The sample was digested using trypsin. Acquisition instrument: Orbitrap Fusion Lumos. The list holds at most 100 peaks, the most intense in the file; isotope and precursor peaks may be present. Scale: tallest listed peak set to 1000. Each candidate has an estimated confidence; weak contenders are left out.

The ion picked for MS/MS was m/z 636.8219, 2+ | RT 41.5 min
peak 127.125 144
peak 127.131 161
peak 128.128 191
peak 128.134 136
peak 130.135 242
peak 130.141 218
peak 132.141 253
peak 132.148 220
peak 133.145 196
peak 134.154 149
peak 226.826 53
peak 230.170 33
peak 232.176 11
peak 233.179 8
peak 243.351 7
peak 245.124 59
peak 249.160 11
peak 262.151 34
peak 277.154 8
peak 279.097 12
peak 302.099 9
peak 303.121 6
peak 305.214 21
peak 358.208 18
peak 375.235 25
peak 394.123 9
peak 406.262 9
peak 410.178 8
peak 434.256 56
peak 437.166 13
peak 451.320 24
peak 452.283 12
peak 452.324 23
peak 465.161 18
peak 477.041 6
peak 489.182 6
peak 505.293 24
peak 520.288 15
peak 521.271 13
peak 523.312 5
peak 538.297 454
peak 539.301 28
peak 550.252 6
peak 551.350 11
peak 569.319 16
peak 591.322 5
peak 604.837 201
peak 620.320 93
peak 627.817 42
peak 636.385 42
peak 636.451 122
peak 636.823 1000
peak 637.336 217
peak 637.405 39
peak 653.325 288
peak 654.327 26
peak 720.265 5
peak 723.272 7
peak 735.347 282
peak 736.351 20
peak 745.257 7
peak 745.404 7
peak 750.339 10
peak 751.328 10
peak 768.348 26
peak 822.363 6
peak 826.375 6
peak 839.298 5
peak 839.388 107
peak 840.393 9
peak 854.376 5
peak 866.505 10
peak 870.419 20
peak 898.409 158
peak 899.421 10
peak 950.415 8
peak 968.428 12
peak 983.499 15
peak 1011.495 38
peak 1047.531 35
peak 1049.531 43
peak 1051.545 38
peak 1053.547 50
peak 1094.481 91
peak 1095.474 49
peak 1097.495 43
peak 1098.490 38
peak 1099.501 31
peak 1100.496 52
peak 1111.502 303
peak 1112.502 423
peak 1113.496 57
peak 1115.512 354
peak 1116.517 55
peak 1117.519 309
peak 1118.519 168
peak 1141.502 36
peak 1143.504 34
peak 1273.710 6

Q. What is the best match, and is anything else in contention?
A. (+304.21)-EADDYISR (almost certain, 99%)

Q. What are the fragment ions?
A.
m/z 262.151: y2
m/z 375.235: y3
m/z 538.297: y4
m/z 653.325: y5
m/z 768.348: y6
m/z 839.388: y7
m/z 434.256: b1
m/z 505.293: b2
m/z 620.320: b3
m/z 735.347: b4
m/z 898.409: b5
m/z 1011.495: b6
m/z 245.124: y2-NH3
m/z 358.208: y3-NH3
m/z 520.288: y4-H2O
m/z 521.271: y4-NH3
m/z 750.339: y6-H2O
m/z 751.328: y6-NH3
m/z 822.363: y7-NH3
m/z 406.262: a1
m/z 870.419: a5
m/z 983.499: a6
m/z 627.817: parent-H2O^2
m/z 636.823: parent^2
m/z 249.160: int YI-CO
m/z 277.154: int YI
m/z 279.097: int DY
m/z 302.099: int ADD
m/z 394.123: int DDY
m/z 465.161: int ADDY
m/z 305.214: tag ion
m/z 127.125: tag reporter
m/z 127.131: tag reporter
m/z 128.128: tag reporter
m/z 128.134: tag reporter
m/z 130.135: tag reporter
m/z 130.141: tag reporter
m/z 132.141: tag reporter
m/z 132.148: tag reporter
m/z 133.145: tag reporter
m/z 134.154: tag reporter
m/z 539.301: y4 M+1
m/z 654.327: y5 M+1
m/z 736.351: b4 M+1
m/z 840.393: y7 M+1
m/z 899.421: b5 M+1